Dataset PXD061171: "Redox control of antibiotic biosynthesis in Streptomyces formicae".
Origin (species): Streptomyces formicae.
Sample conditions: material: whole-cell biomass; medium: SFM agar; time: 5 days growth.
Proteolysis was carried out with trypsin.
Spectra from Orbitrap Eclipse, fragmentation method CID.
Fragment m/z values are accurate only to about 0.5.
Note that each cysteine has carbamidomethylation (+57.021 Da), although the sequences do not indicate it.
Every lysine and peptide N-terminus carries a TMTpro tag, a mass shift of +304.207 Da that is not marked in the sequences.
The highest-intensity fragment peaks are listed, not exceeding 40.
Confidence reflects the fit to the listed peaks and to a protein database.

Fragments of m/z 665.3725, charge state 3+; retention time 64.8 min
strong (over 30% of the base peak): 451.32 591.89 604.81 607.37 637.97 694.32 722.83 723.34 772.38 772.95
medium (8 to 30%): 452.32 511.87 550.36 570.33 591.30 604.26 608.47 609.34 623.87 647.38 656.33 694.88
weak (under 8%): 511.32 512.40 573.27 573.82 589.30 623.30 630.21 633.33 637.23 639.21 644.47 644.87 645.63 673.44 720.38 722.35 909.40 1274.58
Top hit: AAGESPVDDAGLGVK
Estimated confidence: secure
PTMs: only the fixed ones
Precursor mass error: -1.0 ppm
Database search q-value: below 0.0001
Source protein: ABC-type probable sulfate transporter, periplasmic binding protein (KY5_6340c, A0A291QIH2)
Protein positions: 353-367
Protein's organism: Streptomyces formicae
Neutral mass: 1993.096 Da
Labelled peaks: y(1) at 451.32, y(1) 13C at 452.32, y(2) at 550.36, b(9)^2+ at 573.82, y(3) at 607.37, y(3) 13C at 608.47, b(10)^2+ at 609.34, b(4) at 633.33, y(10)^2+ or b(11)^2+ at 637.97, b(12)^2+ at 694.32, b(13)^2+ at 722.83, b(14)^2+ at 772.38, b(11) at 1274.58